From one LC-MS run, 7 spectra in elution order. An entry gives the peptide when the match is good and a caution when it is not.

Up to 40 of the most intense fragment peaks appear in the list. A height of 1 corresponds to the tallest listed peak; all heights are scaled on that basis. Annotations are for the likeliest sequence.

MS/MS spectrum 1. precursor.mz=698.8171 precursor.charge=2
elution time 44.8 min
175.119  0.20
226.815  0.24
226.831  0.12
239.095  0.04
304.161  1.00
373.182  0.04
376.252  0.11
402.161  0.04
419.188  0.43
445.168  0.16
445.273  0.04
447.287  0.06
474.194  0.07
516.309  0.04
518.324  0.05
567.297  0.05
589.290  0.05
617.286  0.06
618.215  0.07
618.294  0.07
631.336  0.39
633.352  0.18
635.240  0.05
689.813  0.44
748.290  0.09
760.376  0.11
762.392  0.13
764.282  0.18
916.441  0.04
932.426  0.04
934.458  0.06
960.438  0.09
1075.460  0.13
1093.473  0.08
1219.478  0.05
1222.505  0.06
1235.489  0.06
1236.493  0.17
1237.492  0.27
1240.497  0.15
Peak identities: nothing assigned
Suggested sequence: no peptide assigned

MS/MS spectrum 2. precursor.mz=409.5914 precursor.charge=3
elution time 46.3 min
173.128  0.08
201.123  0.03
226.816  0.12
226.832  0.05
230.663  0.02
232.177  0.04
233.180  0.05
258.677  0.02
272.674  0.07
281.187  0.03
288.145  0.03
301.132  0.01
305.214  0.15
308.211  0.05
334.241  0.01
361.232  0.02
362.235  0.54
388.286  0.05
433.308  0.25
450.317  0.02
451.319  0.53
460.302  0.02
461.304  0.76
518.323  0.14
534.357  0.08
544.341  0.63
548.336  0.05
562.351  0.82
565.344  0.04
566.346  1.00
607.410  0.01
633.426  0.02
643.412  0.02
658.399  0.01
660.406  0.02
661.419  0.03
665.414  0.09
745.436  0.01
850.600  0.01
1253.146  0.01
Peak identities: nothing assigned
Suggested sequence: no confident match

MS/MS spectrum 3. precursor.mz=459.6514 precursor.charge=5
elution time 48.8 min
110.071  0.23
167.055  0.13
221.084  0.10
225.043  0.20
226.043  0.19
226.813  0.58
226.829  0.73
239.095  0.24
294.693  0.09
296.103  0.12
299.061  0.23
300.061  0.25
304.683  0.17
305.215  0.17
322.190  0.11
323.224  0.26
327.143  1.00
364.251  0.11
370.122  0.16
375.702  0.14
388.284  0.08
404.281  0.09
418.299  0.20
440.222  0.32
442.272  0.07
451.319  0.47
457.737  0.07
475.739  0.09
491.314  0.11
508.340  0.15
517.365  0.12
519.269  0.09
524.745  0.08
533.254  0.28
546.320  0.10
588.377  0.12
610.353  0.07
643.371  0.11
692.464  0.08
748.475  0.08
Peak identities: 451.319 [y1 +K[TMTpro]], 588.377 [y2 +H], 294.693 [y2²⁺], 404.281 [b1 +[TMTpro]-V], 491.314 [b2 +S], 457.737 [b6²⁺], 110.071 [H immonium], 305.215 [tag ion]
Suggested sequence: [TMTpro]-VSHGNDWHEIQVHK[TMTpro] (more likely than not, 70%)

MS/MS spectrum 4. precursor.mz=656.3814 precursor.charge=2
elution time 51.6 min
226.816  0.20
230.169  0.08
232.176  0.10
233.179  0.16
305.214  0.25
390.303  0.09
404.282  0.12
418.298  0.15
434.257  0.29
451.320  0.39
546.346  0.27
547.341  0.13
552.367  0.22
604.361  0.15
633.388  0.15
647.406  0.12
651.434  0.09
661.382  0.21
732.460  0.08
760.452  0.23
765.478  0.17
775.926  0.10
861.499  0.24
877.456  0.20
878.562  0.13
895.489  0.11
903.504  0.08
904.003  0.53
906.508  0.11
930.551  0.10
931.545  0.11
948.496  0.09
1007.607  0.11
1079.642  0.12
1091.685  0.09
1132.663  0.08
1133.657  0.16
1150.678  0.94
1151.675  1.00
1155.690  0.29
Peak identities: nothing assigned
Suggested sequence: unidentified

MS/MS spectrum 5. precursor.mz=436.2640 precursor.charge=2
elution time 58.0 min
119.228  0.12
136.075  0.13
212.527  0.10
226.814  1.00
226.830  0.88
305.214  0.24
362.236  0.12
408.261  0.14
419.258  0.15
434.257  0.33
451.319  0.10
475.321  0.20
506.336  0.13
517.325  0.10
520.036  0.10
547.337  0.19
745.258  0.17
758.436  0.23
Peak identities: nothing assigned
Suggested sequence: unassigned

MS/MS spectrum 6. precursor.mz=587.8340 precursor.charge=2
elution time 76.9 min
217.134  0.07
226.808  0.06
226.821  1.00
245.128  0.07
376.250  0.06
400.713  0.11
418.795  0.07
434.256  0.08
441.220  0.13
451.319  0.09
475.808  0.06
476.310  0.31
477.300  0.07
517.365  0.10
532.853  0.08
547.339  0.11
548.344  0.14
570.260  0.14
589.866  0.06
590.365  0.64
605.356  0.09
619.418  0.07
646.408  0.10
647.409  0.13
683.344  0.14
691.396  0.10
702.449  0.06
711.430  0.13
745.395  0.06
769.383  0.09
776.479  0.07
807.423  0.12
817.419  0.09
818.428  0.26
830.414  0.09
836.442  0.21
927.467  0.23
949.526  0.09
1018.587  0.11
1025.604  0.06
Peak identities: nothing assigned
Suggested sequence: no peptide assigned

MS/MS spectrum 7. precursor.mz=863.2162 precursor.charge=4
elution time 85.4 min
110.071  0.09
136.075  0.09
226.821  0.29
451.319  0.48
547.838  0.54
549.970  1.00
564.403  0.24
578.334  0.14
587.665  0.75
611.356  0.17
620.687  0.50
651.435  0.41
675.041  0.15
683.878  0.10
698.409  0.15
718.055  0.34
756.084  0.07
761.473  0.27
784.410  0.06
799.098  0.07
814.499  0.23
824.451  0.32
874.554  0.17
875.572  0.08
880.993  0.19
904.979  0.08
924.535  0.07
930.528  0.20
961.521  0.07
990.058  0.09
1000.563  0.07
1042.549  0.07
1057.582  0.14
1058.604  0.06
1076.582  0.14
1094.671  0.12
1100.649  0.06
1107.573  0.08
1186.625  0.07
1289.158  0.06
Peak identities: 451.319 [y1 +K[TMTpro]], 564.403 [y2 +L], 651.435 [y3 +S], 814.499 [y4 +Y], 1000.563 [y6 +GE], 1057.582 [y7 +G], 1186.625 [y8 +E], 110.071 [H immonium], 136.075 [Y immonium]
Suggested sequence: [TMTpro]-K[TMTpro]LQDPFGHDLVYELEGGEYSLK[TMTpro] (highly likely, 90%)
Molecular formula: C140[13C]21H248N30[15N]6O46
Calculated monoisotopic mass: 3448.8700 Da
Bonds covered: 7 of 21

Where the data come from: Sample organism: Bdellovibrio bacteriovorus HD100. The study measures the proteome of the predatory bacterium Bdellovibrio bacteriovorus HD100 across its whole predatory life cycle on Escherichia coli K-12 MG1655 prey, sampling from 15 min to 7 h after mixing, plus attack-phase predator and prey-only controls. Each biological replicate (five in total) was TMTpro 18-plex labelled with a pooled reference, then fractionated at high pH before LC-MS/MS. Experimental condition: strain: HD100 and K-12 MG1655; material: cell pellet; genotype: wild type; medium: Ca/HEPES buffer. Enzyme used for proteolysis: trypsin. Mass spectrometer: Orbitrap Fusion Lumos.